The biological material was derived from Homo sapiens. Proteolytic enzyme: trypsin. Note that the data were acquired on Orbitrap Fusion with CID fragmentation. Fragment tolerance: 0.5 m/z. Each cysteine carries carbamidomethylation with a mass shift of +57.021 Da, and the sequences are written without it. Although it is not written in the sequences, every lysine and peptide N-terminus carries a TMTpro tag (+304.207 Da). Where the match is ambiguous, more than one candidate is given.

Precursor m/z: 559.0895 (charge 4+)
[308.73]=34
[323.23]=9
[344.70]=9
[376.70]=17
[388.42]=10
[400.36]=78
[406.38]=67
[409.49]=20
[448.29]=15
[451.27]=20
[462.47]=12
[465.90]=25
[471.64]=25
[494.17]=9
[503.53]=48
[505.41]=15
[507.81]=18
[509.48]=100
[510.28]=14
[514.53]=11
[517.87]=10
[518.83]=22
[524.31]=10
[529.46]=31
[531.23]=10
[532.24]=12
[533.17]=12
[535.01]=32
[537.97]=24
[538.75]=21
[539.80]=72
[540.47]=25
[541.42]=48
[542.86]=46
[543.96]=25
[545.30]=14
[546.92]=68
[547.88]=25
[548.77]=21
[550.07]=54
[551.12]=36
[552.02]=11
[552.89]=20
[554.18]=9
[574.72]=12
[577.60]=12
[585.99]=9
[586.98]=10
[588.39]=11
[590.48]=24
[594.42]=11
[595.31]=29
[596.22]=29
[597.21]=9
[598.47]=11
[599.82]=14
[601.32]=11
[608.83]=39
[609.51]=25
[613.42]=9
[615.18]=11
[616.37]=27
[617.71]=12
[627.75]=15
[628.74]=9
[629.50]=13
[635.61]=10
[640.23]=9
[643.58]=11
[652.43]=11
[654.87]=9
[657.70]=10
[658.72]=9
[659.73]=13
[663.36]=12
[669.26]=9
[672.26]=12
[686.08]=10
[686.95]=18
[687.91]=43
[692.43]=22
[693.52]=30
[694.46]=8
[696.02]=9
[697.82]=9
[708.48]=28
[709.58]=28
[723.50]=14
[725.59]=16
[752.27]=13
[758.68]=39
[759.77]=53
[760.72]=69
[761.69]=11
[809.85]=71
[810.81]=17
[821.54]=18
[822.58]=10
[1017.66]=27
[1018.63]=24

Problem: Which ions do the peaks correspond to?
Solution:
308.73: b3++
448.29: y4
509.48: y9++
529.46: b2
588.39: a3
595.31: y5
616.37: b3
657.70: b7++
708.48: y6
725.59: y10++
809.85: y12++
821.54: y7
822.58: y7 M+1
1017.66: y9

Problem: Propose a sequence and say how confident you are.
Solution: SHSPAKPVLIFVSSR - 0.99

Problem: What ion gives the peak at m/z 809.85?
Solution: m/z 809.85, ion y12++, the last 12 residues (PAKPVLIFVSSR), charge 2+.

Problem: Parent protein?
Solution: Activating signal cointegrator 1 complex subunit 3 (ASCC3, Q8N3C0), residues 1551 to 1565.